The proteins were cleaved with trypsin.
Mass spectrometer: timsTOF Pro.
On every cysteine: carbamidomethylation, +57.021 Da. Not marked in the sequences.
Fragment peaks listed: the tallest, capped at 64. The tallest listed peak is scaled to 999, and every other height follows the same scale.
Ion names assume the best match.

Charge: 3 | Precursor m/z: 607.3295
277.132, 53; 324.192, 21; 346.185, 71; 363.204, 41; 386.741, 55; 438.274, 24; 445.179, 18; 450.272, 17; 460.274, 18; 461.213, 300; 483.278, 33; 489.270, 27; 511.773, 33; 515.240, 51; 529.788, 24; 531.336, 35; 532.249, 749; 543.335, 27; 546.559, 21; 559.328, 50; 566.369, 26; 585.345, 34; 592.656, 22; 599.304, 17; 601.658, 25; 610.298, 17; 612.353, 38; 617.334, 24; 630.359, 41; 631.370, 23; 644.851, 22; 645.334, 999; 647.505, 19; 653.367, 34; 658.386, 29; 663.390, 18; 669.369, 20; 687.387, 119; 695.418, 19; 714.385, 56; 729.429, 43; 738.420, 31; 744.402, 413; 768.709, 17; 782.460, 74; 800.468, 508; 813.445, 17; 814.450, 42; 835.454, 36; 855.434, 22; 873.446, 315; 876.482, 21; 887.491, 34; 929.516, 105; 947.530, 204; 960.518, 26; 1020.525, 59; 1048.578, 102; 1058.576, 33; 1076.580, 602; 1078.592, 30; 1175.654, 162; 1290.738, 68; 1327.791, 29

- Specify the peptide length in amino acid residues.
  17 residues in total.

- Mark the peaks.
  346.19 y3, 363.20 b3, 438.27 PVAGL internal, 461.21 y4, 489.27 LFEV internal, 529.79 b10-H2O²⁺, 532.25 y5, 559.33 b5, 585.35 PVAGLF internal, 601.66 parent-NH3³⁺, 612.35 b6-H2O, 630.36 b6, 645.33 y6, 669.37 b7-H2O, 687.39 b7, 744.40 y7, 782.46 b8-H2O, 800.47 b8, 855.43 y8-H2O, 873.45 y8, 929.52 b9-H2O, 947.53 b9, 1020.53 y9, 1058.58 b10-H2O, 1076.58 b10, 1175.65 b11

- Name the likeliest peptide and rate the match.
  #1 FSKPVAGLFEVLADNGR	very high

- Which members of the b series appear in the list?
  b3, b5, b6, b7, b8, b9, b10 and b11.